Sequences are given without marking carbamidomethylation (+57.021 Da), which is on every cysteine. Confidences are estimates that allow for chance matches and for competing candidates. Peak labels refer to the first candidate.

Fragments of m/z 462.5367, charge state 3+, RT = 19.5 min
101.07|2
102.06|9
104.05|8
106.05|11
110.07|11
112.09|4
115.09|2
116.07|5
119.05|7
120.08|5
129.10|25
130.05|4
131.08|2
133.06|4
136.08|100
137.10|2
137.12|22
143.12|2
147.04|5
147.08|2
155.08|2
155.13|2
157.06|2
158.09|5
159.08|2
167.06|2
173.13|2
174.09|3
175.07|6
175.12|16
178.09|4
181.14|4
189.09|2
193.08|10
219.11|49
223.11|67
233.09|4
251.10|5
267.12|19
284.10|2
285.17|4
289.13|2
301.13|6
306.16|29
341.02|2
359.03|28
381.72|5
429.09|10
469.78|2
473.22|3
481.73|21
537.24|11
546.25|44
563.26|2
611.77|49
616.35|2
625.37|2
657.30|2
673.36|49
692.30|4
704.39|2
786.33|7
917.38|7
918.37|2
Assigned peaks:
101.07  imm. Q
102.06  imm. E
104.05  imm. M
112.09  imm. R-NH3
136.08  imm. Y
158.09  y1-NH3
175.12  y1
267.12  a2
289.13  y2-NH3
306.16  y2
481.73  y7 2+
537.24  y8-H2O 2+
546.25  y8 2+
563.26  y4
611.77  y9 2+
692.30  y5
Call: YMENREQEMR
Reliability: secure
Bond coverage: 7 of 9
From protein: Paraspeckle component 1 (PSPC1, Q8WXF1)
Species: Homo sapiens

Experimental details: This one is from Homo sapiens. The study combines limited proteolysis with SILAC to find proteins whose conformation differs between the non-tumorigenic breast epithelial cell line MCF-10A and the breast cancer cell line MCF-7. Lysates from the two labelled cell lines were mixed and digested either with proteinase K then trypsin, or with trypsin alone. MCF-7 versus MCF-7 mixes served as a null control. The fragments were produced by HCD.